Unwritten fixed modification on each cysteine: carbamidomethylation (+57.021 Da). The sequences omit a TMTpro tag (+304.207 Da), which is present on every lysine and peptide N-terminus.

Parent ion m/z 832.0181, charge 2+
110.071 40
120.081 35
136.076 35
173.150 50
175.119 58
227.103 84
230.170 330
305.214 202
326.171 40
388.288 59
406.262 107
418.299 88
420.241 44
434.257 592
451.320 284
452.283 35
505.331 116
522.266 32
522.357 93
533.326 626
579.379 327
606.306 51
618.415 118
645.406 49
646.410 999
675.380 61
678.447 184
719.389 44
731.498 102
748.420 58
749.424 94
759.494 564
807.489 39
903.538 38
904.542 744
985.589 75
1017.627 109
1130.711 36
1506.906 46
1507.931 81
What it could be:
#1 EVLLPEVGAK (0.99)
Monoisotopic mass: 1662.0213 Da | Precursor error: +0.2 ppm | Cleavages seen: 9 of 9 | Precursor neutral mass: 1662.022 Da
Ions assigned:
  646.410 b3
  904.542 y6
  533.326 b2
  434.257 b1
  759.494 b4
  579.379 y3
  451.320 y1
  305.214 cleaved tag
  678.447 y4
  618.415 a3
  505.331 a2
  1017.627 y7
  406.262 a1
  731.498 a4
  522.357 y2
  227.103 int PE
  985.589 b6
  326.171 int PEV
  807.489 y5
  1130.711 y8

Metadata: This one is from Homo sapiens. Protease used: trypsin. Acquisition: HCD on Orbitrap Exploris 480.